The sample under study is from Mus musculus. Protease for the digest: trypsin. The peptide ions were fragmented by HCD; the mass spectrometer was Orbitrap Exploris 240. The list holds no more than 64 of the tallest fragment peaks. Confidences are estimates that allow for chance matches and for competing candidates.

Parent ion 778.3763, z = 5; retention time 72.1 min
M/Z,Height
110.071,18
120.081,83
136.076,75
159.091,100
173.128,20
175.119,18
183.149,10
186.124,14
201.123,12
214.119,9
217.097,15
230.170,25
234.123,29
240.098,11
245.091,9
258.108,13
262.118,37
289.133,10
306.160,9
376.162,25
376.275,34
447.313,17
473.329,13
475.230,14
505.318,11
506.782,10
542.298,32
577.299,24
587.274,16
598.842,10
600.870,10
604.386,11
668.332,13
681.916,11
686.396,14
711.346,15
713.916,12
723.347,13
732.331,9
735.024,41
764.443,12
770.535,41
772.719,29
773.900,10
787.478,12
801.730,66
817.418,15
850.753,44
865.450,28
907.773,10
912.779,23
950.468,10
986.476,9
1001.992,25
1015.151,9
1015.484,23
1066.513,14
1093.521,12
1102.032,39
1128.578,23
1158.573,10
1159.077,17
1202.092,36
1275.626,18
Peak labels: 175.119 y1 +R; 306.160 y2 +M; 587.274 y5 +HGS; 865.450 y12++; 577.299 y12+++; 1001.992 y15++ +ASD; 668.332 y15+++; 1066.513 y16++ +E; 711.346 y16+++; 1102.032 y17++ +A; 735.024 y17+++; 1158.573 y18++ +I; 772.719 y18+++; 1202.092 y19++ +S; 801.730 y19+++; 1275.626 y20++ +F; 850.753 y20+++; 912.779 y21+++ +W; 262.118 b2 +NF; 376.162 b3 +N; 475.230 b4 +V; 732.331 b6 +EQ; 289.133 y2-NH3; 217.097 y4-NH3++; 1093.521 y17-NH3++; 245.091 b2-NH3; 234.123 a2; 173.128 internal IS-CO; 186.124 internal NV-CO; 201.123 internal IS; 214.119 internal NV; 240.098 internal EQ-H2O; 258.108 internal EQ; 110.071 Imm-H; 120.081 Imm-F; 136.076 Imm-Y; 159.091 Imm-W; 230.170 tag ion; 1159.077 y18++ isotope
Plausible peptides: {"NFNVEQISGYWFSIAEASDEREK[TMT6plex]IEEHGSMR": 0.99}
Modified residues: a TMT 6/10/11-plex tag on K23
Precursor error: +0.7 ppm
Matched intensity: 73%
Bonds covered: 15 of 30
From protein: Major urinary protein 21 (Mup21, Q80YX8)
Protein positions: 28-58
Organism: Mus musculus
Residues the ladder does not order: N1-F2, E5-Q6, I7-Y10, A17-D19, E20-E26, H27-S29